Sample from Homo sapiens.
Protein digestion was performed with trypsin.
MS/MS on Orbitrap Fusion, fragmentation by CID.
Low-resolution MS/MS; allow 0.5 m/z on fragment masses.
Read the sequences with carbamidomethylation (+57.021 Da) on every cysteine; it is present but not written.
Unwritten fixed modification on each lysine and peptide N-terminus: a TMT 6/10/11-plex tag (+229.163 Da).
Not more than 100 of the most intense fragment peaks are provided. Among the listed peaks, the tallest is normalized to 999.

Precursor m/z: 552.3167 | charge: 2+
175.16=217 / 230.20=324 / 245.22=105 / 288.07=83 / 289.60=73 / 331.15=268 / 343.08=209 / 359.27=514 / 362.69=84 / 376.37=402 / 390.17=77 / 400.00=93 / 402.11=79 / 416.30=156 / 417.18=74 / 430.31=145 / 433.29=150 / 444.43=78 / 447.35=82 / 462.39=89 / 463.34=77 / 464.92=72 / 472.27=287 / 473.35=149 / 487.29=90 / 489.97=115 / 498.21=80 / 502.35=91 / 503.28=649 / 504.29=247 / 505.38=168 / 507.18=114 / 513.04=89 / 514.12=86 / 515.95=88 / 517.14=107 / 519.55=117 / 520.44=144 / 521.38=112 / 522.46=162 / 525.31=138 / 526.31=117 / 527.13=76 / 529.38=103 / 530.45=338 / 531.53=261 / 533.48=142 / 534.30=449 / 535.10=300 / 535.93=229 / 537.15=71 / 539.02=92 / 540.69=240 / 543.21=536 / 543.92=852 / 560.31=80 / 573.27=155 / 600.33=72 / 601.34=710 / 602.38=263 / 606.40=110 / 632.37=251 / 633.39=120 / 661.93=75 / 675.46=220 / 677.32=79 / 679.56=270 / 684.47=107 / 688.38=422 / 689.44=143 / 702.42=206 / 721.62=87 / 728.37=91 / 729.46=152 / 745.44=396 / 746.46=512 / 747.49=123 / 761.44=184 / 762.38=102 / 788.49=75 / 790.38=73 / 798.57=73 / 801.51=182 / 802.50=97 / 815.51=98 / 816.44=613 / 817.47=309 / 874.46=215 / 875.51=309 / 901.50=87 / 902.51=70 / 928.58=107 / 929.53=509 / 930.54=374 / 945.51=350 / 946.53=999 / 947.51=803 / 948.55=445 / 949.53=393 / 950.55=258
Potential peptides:
#1 EIETNLR	80%
Precursor neutral mass: 1102.619 Da
Fragment annotation: 175.16 is y1+, 288.07 is y2+, 331.15 is a1+, 359.27 is b1+, 402.11 is y3+, 444.43 is a2+, 472.27 is b2+, 503.28 is y4+, 504.29 is y4+ iso1, 543.21 is precursor-H2O++, 573.27 is a3+, 601.34 is b3+, 602.38 is b3+ iso1, 632.37 is y5+, 633.39 is y5+ iso1, 702.42 is b4+, 728.37 is y6-NH3+, 745.44 is y6+, 788.49 is a5+, 798.57 is b5-H2O+, 816.44 is b5+, 817.47 is b5+ iso1, 929.53 is b6+, 930.54 is b6+ iso1